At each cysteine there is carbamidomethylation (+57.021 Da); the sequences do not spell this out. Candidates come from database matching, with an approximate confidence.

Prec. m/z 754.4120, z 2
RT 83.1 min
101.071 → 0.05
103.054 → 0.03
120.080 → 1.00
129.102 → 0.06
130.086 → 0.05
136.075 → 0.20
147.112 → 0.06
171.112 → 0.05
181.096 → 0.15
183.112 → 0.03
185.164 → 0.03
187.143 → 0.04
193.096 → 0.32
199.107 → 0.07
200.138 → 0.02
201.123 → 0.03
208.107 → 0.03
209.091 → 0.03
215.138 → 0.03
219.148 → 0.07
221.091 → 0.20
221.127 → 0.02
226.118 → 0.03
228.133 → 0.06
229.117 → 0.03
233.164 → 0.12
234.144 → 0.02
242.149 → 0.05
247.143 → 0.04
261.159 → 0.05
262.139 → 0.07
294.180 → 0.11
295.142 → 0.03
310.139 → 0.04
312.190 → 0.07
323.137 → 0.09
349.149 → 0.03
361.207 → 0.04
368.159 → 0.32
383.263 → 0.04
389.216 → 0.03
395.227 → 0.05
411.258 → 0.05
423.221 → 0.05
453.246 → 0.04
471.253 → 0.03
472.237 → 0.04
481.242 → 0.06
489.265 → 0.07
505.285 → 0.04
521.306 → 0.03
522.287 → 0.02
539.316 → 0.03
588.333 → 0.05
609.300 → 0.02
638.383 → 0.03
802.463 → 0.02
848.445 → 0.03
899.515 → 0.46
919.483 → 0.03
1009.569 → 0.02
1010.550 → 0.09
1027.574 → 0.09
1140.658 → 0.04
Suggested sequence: GYFIQPTLVQVDK, 0.99
Theoretical neutral mass: 1506.8082 Da
Error: +0.8 ppm
Intensity explained: 85%
Bond coverage: 10 of 12
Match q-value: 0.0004
Species: Brugia malayi
Fragment ions: [(147.112, "y1"), (262.139, "y2"), (361.207, "y3"), (489.265, "y4"), (588.333, "y5"), (802.463, "y7"), (899.515, "y8"), (1027.574, "y9"), (1140.658, "y10"), (221.091, "b2"), (368.159, "b3"), (481.242, "b4"), (609.300, "b5"), (129.102, "y1-H2O"), (130.086, "y1-NH3"), (471.253, "y4-H2O"), (472.237, "y4-NH3"), (1009.569, "y9-H2O"), (1010.550, "y9-NH3"), (505.285, "y9-H2O++"), (193.096, "a2"), (453.246, "a4"), (171.112, "int PT-CO"), (181.096, "int PT-H2O"), (187.143, "int TL-CO"), (199.107, "int PT"), (200.138, "int VQ-CO"), (215.138, "int TL"), (226.118, "int QP"), (228.133, "int VQ"), (233.164, "int FI-CO"), (242.149, "int IQ"), (261.159, "int FI"), (294.180, "int PTL-H2O"), (312.190, "int PTL"), (389.216, "int FIQ"), (411.258, "int PTLV"), (539.316, "int PTLVQ"), (638.383, "int PTLVQV"), (101.071, "imm(Q)"), (120.080, "imm(F)"), (136.075, "imm(Y)")]

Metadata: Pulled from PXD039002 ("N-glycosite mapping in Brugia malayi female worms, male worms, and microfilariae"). The biological material was derived from Brugia malayi. Recorded for this sample: material: microfilariae; time: microfilariae; treatment: PNGase F deglycosylation in 18O water; extract: total tryptic peptides (no enrichment). Cleaved with trypsin. MS instrument: Q Exactive | fragmentation: HCD.